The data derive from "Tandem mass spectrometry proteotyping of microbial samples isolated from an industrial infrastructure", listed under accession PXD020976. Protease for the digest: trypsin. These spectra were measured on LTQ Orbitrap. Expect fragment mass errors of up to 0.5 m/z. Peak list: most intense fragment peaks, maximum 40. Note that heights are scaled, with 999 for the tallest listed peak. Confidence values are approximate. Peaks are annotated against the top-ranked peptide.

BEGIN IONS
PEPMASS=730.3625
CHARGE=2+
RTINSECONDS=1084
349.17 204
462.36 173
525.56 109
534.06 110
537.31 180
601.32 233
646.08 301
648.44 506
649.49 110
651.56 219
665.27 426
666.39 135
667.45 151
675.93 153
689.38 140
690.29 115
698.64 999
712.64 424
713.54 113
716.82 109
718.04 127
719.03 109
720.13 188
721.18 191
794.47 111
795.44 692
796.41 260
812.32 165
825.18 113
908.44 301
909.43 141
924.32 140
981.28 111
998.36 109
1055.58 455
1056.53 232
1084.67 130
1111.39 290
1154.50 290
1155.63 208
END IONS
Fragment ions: [(349.17, "y3+"), (462.36, "y4+"), (534.06, "b5-H2O+"), (648.44, "y6+"), (649.49, "y6+ iso1"), (651.56, "y11++"), (665.27, "b6+"), (666.39, "b6+ iso1"), (721.18, "precursor-H2O++"), (794.47, "b7-H2O+"), (795.44, "y7+"), (796.41, "y7+ iso1"), (812.32, "b7+"), (908.44, "y8+"), (909.43, "y8+ iso1"), (998.36, "b9+"), (1055.58, "y9+"), (1056.53, "y9+ iso1"), (1111.39, "b10+"), (1154.50, "y10+"), (1155.63, "y10+ iso1")]
Suggested sequence: TGM(ox)VM(ox)IFGEITTK (confidence 99%)
Elemental formula: C63H106N14O21S2 | Error: +0.4 ppm | Intensity explained: 57% | Cleavages seen: 8 of 12 | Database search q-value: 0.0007